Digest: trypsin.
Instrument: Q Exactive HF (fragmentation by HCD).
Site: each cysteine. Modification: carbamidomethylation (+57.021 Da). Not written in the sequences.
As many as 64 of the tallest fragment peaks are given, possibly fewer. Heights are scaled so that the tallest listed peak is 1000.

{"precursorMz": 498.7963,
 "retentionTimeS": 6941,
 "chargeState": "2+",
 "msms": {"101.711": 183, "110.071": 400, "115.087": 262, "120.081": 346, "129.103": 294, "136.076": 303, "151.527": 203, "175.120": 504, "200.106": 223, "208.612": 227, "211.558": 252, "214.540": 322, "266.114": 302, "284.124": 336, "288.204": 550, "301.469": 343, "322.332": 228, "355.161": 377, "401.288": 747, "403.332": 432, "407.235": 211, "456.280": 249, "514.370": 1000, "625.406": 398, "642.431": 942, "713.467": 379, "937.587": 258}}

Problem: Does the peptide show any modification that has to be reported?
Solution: Yes. What should be reported: cyclisation to pyroglutamate on the N-terminus.

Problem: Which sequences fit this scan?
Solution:
1. [Gln->pyro-Glu]-QTAAQLILR | 99%

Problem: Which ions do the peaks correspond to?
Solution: y1 = 175.120, y2 = 288.204, y3 = 401.288, y4 = 514.370, y5 = 642.431, y6 = 713.467, b3 = 284.124, b4 = 355.161, y5-NH3 = 625.406, b3-H2O = 266.114

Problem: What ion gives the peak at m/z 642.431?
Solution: m/z 642.431 is identified as y5, representing the last 5 residues (QLILR), charge 1+.

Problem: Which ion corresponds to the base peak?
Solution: The signal at m/z 514.370 corresponds to y4, namely the last 4 residues (LILR), charge 1+.

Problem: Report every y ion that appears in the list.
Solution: y1, y2, y3, y4, y5 and y6.

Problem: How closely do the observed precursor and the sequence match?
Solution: The m/z calculates to 498.7955, so the error is +1.7 ppm.